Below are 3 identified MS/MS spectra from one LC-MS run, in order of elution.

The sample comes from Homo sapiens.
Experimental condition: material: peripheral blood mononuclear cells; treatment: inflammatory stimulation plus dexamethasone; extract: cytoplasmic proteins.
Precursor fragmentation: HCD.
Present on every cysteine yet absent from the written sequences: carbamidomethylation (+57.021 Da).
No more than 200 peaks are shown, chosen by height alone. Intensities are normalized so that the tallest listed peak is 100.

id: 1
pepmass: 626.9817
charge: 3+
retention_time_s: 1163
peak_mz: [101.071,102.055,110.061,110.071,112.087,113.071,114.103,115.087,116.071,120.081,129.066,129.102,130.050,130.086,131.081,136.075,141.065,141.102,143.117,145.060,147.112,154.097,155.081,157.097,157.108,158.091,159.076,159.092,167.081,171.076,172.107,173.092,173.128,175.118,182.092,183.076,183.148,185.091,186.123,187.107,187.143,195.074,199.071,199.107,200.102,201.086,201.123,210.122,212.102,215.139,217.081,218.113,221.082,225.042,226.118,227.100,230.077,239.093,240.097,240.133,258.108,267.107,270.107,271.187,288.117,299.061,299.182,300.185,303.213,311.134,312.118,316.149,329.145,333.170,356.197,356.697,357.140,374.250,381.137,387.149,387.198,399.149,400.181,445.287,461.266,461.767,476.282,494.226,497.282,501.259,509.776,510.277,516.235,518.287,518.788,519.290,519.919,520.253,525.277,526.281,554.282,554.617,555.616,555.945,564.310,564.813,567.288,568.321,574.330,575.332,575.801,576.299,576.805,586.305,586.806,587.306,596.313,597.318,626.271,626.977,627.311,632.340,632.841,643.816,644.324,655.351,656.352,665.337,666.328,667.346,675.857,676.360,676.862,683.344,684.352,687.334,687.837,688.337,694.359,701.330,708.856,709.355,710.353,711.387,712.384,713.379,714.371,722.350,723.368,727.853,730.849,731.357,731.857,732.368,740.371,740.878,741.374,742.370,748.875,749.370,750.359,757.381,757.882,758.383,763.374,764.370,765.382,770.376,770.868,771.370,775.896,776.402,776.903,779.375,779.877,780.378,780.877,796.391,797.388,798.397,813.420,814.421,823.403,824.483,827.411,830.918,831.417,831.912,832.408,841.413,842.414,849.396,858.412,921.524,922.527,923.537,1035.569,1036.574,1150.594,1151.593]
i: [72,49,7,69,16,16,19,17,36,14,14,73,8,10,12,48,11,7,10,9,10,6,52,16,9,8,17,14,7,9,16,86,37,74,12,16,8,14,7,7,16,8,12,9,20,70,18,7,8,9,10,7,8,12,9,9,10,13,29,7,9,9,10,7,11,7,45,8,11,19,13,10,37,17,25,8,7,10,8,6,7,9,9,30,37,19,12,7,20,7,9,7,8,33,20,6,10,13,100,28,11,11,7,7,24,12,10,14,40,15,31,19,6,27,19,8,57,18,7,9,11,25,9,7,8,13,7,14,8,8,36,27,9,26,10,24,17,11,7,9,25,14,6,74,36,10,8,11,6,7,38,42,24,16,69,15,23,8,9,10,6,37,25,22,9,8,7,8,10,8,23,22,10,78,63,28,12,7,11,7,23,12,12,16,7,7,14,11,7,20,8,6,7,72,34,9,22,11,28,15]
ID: AEQAESIDNPLHEAAKR
Estimated confidence: confident
PTMs: none
Formula: C78H127N25O29
Monoisotopic mass: 1877.9232 Da
Source protein: Osteoclast-stimulating factor 1 (OSTF1, Q92882)
Order taken from the database: A1-E2, P10-L11
Identified fragments: 101.071 imm(Q), 102.055 imm(E), 110.071 imm(H), 112.087 imm(R-NH3), 157.108 y1-H2O, 158.091 y1-NH3, 173.092 a2, 175.118 y1, 183.076 b2-H2O, 201.086 b2, 270.107 int AES-H2O, 288.117 int AES, 303.213 y2, 311.134 b3-H2O, 312.118 b3-NH3, 316.149 int SID, 329.145 b3, 356.197 y6++, 356.697 y6++ isotope, 374.250 y3, 400.181 b4, 445.287 y4, 461.266 y8++, 461.767 y8++ isotope, 509.776 y9-NH3++, 510.277 y9-NH3++ isotope, 518.287 y9++, 518.788 y9++ isotope, 519.290 y9++ 2nd isotope, 567.288 y10-NH3++, 574.330 y5, 575.332 y5 isotope, 575.801 y10++, 576.299 y10++ isotope, 576.805 y10++ 2nd isotope, 626.977 precursor+++, 627.311 precursor+++ isotope, 632.340 y11++, 632.841 y11++ isotope, 667.346 y12-NH3++, 675.857 y12++, 676.360 y12++ isotope, 676.862 y12++ 2nd isotope, 694.359 y6-NH3, 711.387 y6, 712.384 y6 isotope, 775.896 y14++, 776.402 y14++ isotope, 776.903 y14++ 2nd isotope, 830.918 y15-H2O++, 831.417 y15-NH3++, 831.912 y15-NH3++ isotope, 832.408 y15-NH3++ 2nd isotope, 921.524 y8, 922.527 y8 isotope, 923.537 y8 2nd isotope, 1035.569 y9, 1036.574 y9 isotope, 1150.594 y10, 1151.593 y10 isotope

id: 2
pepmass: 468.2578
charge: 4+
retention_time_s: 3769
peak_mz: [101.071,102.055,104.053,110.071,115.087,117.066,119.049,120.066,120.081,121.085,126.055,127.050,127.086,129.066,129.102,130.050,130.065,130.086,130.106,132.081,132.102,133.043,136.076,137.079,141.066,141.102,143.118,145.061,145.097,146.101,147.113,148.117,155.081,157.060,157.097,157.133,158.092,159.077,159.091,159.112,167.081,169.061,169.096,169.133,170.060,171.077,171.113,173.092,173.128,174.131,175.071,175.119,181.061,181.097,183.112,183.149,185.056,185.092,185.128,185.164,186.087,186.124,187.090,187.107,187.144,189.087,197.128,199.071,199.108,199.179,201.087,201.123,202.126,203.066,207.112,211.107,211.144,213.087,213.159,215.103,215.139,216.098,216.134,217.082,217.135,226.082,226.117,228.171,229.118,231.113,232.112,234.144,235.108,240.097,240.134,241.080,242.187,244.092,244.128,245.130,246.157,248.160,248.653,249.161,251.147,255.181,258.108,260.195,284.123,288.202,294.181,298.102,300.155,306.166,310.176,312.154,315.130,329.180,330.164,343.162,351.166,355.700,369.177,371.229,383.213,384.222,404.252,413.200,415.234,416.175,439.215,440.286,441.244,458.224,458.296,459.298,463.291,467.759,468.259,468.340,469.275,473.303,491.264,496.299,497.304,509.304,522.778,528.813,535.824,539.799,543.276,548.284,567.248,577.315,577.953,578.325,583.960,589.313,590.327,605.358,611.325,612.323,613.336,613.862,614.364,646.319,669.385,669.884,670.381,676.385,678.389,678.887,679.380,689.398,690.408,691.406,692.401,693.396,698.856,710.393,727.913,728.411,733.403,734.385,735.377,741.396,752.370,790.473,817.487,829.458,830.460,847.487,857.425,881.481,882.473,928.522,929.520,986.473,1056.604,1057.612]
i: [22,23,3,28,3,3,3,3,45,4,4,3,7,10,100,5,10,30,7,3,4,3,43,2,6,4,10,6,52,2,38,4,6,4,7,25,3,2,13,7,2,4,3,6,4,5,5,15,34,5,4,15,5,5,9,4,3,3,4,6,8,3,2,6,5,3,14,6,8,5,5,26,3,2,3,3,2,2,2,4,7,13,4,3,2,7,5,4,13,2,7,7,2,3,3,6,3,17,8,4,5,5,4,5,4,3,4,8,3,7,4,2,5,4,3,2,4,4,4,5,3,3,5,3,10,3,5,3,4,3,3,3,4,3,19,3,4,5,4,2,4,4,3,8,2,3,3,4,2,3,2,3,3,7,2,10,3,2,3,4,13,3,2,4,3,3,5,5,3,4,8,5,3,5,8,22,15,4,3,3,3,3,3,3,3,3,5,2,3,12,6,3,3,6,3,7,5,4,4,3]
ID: TANEVEAVKVHSFPTLK
Estimated confidence: confident
PTMs: none
Formula: C84H136N22O26
Monoisotopic mass: 1868.9996 Da
Source protein: Protein disulfide-isomerase (P4HB, P07237)
Order taken from the database: N3-E4, A7-V8, H11-S12, P14-T15
Identified fragments: 102.055 imm(E), 110.071 imm(H), 120.081 imm(F), 121.085 imm(F) isotope, 129.102 y1-H2O, 130.086 y1-NH3, 145.097 a2, 146.101 a2 isotope, 147.113 y1, 148.117 y1 isotope, 155.081 b2-H2O, 173.092 b2, 242.187 y2-H2O, 260.195 y2, 294.181 y5-H2O++, 300.155 int VEA, 310.176 y8+++, 315.130 int ANE, 343.162 int NEV, 415.234 y7++, 416.175 b4, 440.286 y4-H2O, 458.296 y4, 459.298 y4 isotope, 468.259 precursor++++, 528.813 y9++, 590.327 y16+++, 605.358 y5, 613.862 y11++, 614.364 y11++ isotope, 669.385 y12-H2O++, 669.884 y12-H2O++ isotope, 670.381 y12-H2O++ 2nd isotope, 678.389 y12++, 678.887 y12++ isotope, 727.913 y13++, 728.411 y13++ isotope, 829.458 y7, 830.460 y7 isotope, 928.522 y8, 929.520 y8 isotope, 1056.604 y9, 1057.612 y9 isotope

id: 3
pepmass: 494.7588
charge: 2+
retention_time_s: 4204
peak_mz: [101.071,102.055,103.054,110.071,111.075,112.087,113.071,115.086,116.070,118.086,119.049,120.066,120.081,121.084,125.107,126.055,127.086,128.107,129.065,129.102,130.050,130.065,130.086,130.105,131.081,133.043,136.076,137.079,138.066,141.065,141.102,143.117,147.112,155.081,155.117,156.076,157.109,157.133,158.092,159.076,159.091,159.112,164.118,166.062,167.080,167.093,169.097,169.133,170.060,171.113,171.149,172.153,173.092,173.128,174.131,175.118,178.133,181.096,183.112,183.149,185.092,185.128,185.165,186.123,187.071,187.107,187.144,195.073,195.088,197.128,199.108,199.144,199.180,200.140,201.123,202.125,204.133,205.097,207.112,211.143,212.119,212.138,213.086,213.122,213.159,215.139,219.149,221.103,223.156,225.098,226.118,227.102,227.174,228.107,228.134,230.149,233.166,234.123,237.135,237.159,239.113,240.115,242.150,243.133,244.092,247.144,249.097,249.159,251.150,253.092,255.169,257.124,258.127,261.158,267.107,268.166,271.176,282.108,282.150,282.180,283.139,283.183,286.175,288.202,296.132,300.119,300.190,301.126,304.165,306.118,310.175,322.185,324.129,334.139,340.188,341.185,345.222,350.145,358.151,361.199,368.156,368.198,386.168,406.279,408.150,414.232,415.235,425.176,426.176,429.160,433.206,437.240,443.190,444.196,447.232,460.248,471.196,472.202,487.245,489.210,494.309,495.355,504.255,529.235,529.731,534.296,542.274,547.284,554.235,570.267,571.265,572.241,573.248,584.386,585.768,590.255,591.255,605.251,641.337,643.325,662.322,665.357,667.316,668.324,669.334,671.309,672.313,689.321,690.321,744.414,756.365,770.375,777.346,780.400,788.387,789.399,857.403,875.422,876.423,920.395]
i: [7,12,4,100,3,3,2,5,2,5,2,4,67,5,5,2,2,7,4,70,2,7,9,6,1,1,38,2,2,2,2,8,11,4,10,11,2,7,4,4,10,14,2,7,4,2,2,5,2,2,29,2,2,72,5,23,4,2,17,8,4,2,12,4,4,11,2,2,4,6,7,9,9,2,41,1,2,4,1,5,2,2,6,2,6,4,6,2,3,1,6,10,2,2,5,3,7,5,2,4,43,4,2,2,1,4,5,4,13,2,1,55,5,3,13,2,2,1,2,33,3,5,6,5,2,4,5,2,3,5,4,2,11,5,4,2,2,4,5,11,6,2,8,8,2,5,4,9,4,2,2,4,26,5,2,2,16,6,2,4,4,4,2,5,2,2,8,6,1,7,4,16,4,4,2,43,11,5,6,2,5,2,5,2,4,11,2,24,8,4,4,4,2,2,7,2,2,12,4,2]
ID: LSVVFGEHT
Estimated confidence: confident
PTMs: none
Formula: C45H69N11O14
Monoisotopic mass: 987.5025 Da
Source protein: Ragulator complex protein LAMTOR4 (LAMTOR4, Q0VGL1)
Order taken from the database: none
Identified fragments: 102.055 y1-H2O, 110.071 imm(H), 111.075 imm(H) isotope, 120.066 y1, 120.081 imm(F), 121.084 imm(F) isotope, 159.076 int GE-CO, 159.112 int SV-CO, 169.097 int SV-H2O, 171.149 int VV-CO, 172.153 int VV-CO isotope, 173.128 a2, 174.131 a2 isotope, 183.112 b2-H2O, 187.071 int GE, 187.107 int SV, 199.144 int VV, 201.123 b2, 202.125 b2 isotope, 205.097 int FG, 219.149 int VF-CO, 239.113 y2-H2O, 240.115 y2-H2O isotope, 247.144 int VF, 249.097 int EH-H2O, 257.124 y2, 258.127 y2 isotope, 267.107 int EH, 268.166 int SVV-H2O, 282.180 b3-H2O, 283.183 b3-H2O isotope, 286.175 int SVV, 300.190 b3, 304.165 int VFG, 306.118 int GEH-H2O, 324.129 int GEH, 334.139 int FGE, 368.156 y3-H2O, 386.168 y3, 425.176 y4-H2O, 426.176 y4-H2O isotope, 433.206 int VFGE, 443.190 y4, 444.196 y4 isotope, 471.196 int FGEH, 472.202 int FGEH isotope, 572.241 y5-H2O, 573.248 y5-H2O isotope, 590.255 y5, 591.255 y5 isotope, 671.309 y6-H2O, 672.313 y6-H2O isotope, 689.321 y6, 690.321 y6 isotope, 770.375 y7-H2O, 788.387 y7, 857.403 y8-H2O, 875.422 y8, 876.423 y8 isotope